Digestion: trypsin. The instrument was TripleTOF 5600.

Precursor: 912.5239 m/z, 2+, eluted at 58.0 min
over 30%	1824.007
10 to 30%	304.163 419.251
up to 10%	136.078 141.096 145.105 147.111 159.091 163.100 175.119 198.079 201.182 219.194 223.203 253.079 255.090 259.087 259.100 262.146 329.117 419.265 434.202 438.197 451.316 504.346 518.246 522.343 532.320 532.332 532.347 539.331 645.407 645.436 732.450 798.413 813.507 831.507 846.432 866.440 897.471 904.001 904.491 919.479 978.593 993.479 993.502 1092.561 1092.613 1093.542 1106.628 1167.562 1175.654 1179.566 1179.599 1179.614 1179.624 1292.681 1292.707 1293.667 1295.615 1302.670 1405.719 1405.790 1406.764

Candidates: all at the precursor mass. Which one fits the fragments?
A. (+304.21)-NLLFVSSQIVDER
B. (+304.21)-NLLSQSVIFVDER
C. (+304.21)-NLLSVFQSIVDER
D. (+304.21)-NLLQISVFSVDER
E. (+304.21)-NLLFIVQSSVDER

The answer is C.

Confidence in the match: secure
Peak annotations: y1 = 175.12, y2 = 304.16, y7 = 846.43, y8 = 993.50, y9 = 1092.56, y10 = 1179.60, y11 = 1292.68, y12 = 1405.79, b1 = 419.25, b2 = 532.35, b3 = 645.44, b4 = 732.45, b6 = 978.59, b5-H2O = 813.51, b8-H2O = 1175.65, a2 = 504.35, prec-NH3(2+) = 904.00, prec = 1824.01